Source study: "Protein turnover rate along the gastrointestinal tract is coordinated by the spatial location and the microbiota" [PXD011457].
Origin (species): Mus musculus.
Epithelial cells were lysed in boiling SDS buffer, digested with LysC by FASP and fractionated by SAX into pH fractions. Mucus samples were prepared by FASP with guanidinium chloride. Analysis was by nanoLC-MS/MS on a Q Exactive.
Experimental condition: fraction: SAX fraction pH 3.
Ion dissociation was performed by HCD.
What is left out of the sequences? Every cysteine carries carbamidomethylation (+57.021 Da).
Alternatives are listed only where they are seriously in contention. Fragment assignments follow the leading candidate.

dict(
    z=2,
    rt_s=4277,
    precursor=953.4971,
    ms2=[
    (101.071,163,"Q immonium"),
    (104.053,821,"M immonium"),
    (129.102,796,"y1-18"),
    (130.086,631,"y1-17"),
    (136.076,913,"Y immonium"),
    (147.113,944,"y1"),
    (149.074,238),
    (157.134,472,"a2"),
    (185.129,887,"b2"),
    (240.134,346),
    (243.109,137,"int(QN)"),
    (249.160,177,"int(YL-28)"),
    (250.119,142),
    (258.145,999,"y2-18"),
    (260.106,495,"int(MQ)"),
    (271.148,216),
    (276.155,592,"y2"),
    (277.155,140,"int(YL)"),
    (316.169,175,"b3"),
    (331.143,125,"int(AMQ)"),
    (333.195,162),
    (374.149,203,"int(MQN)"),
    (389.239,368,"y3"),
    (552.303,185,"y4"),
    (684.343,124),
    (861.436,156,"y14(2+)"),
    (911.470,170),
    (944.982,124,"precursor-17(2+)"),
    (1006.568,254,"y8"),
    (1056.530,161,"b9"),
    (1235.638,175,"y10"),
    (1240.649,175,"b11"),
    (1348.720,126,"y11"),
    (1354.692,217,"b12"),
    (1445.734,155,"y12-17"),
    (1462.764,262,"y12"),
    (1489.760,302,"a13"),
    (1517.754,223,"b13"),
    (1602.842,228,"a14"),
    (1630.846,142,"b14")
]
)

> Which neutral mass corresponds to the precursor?
Neutral mass = 2 × (m/z − 1.00728) = 1904.980 Da.

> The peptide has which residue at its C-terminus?
Lysine [K].

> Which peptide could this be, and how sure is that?
* LAMQNLNDRLANYLEK: 0.99

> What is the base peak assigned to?
m/z 258.145: y2-18, the last 2 residues (EK), charge 1+ after loss of water.

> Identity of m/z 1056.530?
At m/z 1056.530: b9, corresponding to the first 9 residues (LAMQNLNDR), charge 1+.

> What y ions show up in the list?
y1, y2, y3, y4, y8, y10, y11, y12 and y14.